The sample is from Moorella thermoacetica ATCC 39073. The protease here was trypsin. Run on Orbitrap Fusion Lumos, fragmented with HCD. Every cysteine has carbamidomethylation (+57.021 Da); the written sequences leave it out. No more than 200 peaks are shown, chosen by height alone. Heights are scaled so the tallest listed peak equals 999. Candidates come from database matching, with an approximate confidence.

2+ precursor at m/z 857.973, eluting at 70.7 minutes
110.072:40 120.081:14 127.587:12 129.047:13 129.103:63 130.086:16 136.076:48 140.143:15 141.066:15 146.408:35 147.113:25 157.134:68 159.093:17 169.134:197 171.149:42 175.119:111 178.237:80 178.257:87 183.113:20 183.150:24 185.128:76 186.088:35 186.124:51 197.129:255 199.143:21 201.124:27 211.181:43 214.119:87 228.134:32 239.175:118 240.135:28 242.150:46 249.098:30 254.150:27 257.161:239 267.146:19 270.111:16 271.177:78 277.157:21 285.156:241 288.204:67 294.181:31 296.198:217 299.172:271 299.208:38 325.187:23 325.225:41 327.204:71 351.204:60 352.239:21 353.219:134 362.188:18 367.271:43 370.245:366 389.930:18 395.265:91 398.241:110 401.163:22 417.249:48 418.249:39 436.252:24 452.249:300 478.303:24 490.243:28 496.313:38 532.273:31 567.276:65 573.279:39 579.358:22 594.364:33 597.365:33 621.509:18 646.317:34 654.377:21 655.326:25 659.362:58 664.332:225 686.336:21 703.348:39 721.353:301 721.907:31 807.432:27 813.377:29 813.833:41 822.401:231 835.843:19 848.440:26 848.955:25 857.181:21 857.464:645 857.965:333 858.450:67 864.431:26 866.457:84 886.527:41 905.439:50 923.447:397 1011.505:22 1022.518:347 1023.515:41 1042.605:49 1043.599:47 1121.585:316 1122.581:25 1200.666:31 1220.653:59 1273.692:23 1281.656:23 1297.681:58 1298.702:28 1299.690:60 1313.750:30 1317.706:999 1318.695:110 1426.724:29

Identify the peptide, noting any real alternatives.
LAGGVPVVVTTGPDTGFK
Match confidence: very high

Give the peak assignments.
[(120.081, "imm F"), (129.103, "y1-18"), (130.086, "y1-17"), (147.113, "y1"), (157.134, "a2"), (169.134, "VP-28 internal"), (171.149, "VV-28 internal"), (183.113, "VT-18 internal"), (185.128, "b2"), (186.088, "AGG internal"), (197.129, "VP internal"), (199.143, "VV internal"), (201.124, "VT internal"), (214.119, "GGV internal"), (242.150, "b3"), (254.150, "GVP internal"), (270.111, "GPD internal"), (271.177, "a4"), (277.157, "y2-17"), (285.156, "AGGV internal"), (294.181, "y2"), (296.198, "VPV internal"), (299.172, "b4"), (351.204, "y3"), (353.219, "GVPV internal"), (370.245, "a5"), (395.265, "VPVV internal"), (398.241, "b5"), (452.249, "y4"), (496.313, "PVVVT internal"), (567.276, "y5"), (594.364, "b7"), (597.365, "PVVVTT internal"), (646.317, "y6-18"), (659.362, "y13(2+)"), (664.332, "y6"), (703.348, "y7-18"), (721.353, "y7"), (822.401, "y8"), (905.439, "y9-18"), (923.447, "y9"), (1022.518, "y10"), (1023.515, "y10 iso1"), (1121.585, "y11"), (1122.581, "y11 iso1"), (1220.653, "y12"), (1299.690, "y13-18"), (1317.706, "y13")]

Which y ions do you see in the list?
y1, y2, y3, y4, y5, y6, y7, y8, y9, y10, y11, y12 and y13.

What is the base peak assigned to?
m/z 1317.706 = y13; the last 13 residues (PVVVTTGPDTGFK), charge 1+.

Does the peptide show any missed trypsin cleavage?
Count: 0.